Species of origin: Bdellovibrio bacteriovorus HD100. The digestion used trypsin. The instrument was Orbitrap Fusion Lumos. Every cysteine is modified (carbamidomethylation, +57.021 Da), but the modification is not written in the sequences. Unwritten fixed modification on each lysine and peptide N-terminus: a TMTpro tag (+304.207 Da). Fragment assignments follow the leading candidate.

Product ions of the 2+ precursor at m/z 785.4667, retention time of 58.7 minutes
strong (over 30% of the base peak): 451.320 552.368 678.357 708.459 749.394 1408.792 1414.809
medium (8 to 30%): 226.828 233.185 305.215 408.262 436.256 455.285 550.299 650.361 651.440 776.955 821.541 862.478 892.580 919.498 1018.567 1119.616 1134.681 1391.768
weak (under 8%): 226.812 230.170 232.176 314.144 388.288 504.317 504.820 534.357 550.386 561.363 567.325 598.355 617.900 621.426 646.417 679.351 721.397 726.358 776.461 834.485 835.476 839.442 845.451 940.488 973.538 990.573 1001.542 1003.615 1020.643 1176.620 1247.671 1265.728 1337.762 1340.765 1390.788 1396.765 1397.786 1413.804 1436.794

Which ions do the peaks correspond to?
[(305.215, "whole tag"), (314.144, "int(NQA)"), (408.262, "a1"), (436.256, "b1"), (451.320, "y1"), (534.357, "y2-H2O"), (550.299, "b2"), (552.368, "y2"), (650.361, "a3"), (651.440, "y3"), (678.357, "b3"), (708.459, "y4"), (721.397, "a4"), (749.394, "b4"), (776.461, "parent-H2O²⁺"), (776.955, "parent-NH3²⁺"), (821.541, "y5"), (834.485, "a5"), (845.451, "b5-NH3"), (862.478, "b5"), (892.580, "y6"), (919.498, "b6"), (990.573, "a7"), (1001.542, "b7-NH3"), (1003.615, "y7-NH3"), (1018.567, "b7"), (1020.643, "y7"), (1119.616, "b8"), (1134.681, "y8")]

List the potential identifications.
MNQALGVTK (prob. 99%)

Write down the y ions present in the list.
y1, y2, y3, y4, y5, y6, y7 and y8.

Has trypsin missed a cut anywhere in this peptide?
None.

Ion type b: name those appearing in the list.
b1, b2, b3, b4, b5, b6, b7 and b8.